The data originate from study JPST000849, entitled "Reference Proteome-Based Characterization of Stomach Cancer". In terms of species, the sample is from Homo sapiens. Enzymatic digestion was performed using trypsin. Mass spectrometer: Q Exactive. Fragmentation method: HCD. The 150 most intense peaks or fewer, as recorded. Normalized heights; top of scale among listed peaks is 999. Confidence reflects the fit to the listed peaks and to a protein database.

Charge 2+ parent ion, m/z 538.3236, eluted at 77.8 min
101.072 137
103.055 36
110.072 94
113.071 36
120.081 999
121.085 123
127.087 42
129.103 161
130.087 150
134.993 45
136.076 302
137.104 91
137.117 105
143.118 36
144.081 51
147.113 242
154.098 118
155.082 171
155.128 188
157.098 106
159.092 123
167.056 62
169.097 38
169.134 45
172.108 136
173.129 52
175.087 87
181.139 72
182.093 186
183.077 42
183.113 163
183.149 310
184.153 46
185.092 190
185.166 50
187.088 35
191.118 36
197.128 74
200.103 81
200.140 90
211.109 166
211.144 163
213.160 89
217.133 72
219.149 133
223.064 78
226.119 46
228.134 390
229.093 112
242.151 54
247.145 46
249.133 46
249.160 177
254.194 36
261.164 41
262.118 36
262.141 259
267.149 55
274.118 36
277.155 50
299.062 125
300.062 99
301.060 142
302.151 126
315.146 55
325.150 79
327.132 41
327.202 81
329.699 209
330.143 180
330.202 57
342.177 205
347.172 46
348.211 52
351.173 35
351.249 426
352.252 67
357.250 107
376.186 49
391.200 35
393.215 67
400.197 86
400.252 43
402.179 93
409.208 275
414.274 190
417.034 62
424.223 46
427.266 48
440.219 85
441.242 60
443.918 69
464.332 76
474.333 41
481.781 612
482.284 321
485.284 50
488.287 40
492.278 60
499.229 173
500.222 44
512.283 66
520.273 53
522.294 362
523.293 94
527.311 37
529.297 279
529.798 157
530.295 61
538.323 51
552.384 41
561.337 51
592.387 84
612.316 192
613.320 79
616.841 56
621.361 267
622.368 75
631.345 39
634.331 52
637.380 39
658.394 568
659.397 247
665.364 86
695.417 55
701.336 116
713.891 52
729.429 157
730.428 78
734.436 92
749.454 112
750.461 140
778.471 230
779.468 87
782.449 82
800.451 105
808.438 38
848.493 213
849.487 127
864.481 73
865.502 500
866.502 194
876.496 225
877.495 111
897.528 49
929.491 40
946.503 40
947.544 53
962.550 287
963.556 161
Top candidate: IPSWQIPVK[Label:13C(6)15N(2)]
Reliability: 99%
Competing matches: none in contention
Theoretical neutral mass: 1074.6317 Da; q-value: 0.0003; Species: Homo sapiens; Order not shown by the fragments: none
Annotation: 481.781 -> y(8)²⁺ | 865.502 -> y(7) | 351.249 -> y(3) | 482.284 -> y(8)²⁺+i | 183.149 -> a(2) | 962.550 -> y(8) | 778.471 -> y(6) | 866.502 -> y(7)+i | 612.316 -> b(5) | 155.128 -> y(1) | 499.229 -> internal PSWQ | 211.144 -> b(2) | 963.556 -> y(8)+i | 101.072 -> Imm-Q | 159.092 -> Imm-W | 137.117 -> y(1)-H2O | 402.179 -> internal SWQ | 779.468 -> y(6)+i | 592.387 -> y(5) | 613.320 -> b(5)+i | 464.332 -> y(4) | 352.252 -> y(3)+i | 538.323 -> precursor²⁺ | 184.153 -> a(2)+i | 254.194 -> y(2)